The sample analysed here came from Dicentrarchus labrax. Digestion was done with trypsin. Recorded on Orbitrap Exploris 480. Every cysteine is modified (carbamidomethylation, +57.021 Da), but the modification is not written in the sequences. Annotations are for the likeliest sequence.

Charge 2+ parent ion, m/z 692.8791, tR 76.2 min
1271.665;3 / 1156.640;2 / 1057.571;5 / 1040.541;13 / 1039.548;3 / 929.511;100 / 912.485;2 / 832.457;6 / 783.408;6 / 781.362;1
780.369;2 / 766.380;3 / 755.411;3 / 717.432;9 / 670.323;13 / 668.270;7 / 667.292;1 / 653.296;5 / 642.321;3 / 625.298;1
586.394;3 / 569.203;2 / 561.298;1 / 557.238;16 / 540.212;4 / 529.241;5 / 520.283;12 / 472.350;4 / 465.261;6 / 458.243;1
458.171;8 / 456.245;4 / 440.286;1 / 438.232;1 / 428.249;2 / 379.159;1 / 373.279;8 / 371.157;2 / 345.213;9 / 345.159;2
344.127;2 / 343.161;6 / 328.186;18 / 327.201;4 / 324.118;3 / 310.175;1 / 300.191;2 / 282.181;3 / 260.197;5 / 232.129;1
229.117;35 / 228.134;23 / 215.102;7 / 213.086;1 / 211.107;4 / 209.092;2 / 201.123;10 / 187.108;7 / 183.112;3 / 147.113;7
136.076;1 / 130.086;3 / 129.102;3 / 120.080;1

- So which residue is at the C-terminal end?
  The residue is lysine (K).

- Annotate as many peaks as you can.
  147.11 is y1 +K | 260.20 is y2 +L | 373.28 is y3 +L | 472.35 is y4 +V | 586.39 is y5 +N | 717.43 is y6 +M | 832.46 is y7 +D | 929.51 is y8 +P | 465.26 is y8 2+ | 1057.57 is y9 +Q | 1156.64 is y10 +V | 1271.67 is y11 +D | 229.12 is b2 +LD | 328.19 is b3 +V | 456.25 is b4 +Q | 129.10 is y1-H2O | 130.09 is y1-NH3 | 912.49 is y8-NH3 | 1040.54 is y9-NH3 | 520.28 is y9-H2O 2+ | 211.11 is b2-H2O | 310.18 is b3-H2O | 438.23 is b4-H2O | 781.36 is b7-H2O | 201.12 is a2 | 300.19 is a3 | 428.25 is a4 | 187.11 is internal DV-CO | 213.09 is internal PD | 215.10 is internal DV | 228.13 is internal VQ | 327.20 is internal NVL | 343.16 is internal DVQ | 344.13 is internal PDM | 345.16 is internal MNV | 440.29 is internal NVLL | 458.17 is internal PDMN | 458.24 is internal MNVL | 557.24 is internal PDMNV | 670.32 is internal PDMNVL

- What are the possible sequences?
  LDVQPDMNVLLK
Confidence: near certain
Other contenders: -

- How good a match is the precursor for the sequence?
  The calculated m/z comes out at 692.8789, for an error of +0.3 ppm.

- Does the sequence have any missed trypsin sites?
  Zero.

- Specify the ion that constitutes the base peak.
  Ion y8 is the peak at m/z 929.511: the last 8 residues (PDMNVLLK), charge 1+.